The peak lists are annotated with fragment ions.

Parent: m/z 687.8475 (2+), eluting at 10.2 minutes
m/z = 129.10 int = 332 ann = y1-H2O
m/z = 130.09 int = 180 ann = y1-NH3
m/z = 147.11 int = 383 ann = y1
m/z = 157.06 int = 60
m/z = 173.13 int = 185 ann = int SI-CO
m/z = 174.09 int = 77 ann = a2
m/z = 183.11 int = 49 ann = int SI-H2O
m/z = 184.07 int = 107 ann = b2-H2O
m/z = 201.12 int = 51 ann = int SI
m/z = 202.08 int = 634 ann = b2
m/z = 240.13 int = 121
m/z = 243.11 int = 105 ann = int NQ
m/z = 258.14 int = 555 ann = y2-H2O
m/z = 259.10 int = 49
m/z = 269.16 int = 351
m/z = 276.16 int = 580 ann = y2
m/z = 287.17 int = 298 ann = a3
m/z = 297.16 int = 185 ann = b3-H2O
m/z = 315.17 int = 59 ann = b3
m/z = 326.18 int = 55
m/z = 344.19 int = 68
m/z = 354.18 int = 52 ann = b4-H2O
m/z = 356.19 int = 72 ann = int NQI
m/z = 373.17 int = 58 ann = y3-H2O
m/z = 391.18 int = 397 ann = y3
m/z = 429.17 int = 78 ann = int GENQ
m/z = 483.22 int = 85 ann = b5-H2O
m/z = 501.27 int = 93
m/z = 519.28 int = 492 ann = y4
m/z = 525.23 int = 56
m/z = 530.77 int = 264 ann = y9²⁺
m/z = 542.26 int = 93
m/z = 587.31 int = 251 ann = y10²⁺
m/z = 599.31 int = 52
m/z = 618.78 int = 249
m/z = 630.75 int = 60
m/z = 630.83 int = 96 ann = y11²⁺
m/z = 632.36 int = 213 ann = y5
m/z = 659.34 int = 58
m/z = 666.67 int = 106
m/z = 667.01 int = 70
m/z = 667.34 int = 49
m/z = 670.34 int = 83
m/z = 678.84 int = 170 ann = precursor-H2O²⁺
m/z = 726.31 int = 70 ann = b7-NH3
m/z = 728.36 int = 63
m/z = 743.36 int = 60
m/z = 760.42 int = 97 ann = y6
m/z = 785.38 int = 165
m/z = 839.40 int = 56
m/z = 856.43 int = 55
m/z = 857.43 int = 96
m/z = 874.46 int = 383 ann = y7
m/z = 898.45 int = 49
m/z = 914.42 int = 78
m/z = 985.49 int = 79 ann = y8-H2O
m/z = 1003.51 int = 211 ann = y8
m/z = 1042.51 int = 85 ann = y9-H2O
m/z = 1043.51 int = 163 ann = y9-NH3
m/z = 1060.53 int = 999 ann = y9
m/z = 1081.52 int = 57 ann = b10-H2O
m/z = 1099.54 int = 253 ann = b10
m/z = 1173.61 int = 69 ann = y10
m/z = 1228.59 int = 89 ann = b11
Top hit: [+57.0215]-GSIGENQIKDEK
Confidence in the match: toss-up

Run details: The specimen is from Homo sapiens. Digestion: trypsin. Setup: Q Exactive HF, HCD.